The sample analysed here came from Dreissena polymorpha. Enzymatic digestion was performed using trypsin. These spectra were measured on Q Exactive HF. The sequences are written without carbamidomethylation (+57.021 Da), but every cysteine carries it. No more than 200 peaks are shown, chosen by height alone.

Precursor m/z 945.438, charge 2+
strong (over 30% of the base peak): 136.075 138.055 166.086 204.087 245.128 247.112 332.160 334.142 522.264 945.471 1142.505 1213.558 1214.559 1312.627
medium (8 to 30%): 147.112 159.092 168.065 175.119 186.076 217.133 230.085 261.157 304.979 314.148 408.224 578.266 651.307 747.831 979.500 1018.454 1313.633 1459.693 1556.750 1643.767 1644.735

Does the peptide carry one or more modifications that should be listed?
Yes. What should be reported: oxidation on M2 and dioxidation on M8.

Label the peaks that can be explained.
147.112 (y1+), 217.133 (int(PF-CO)), 245.128 (int(PF)), 247.112 (b2+), 261.157 (y2+), 314.148 (int(SPF-H2O)), 332.160 (int(SPF)), 334.142 (b3+), 408.224 (y3+), 522.264 (y4+), 578.266 (b5+), 651.307 (y5+), 979.500 (y8+), 1142.505 (y9+), 1213.558 (y10+), 1214.559 (y10+ isotope), 1312.627 (y11+), 1313.633 (y11+ isotope), 1459.693 (y12+), 1556.750 (y13+), 1643.767 (y14+)

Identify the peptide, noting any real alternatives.
  VM[Oxidation]SPFVAM[Dioxidation]TNIENFNK - 0.90

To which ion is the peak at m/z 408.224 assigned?
m/z 408.224 = y3+; the last 3 residues (FNK), charge 1+.

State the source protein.
Calponin-homology (CH) domain-containing protein (DPMN_010357, A0A9D4S1G5), residues 91 to 106.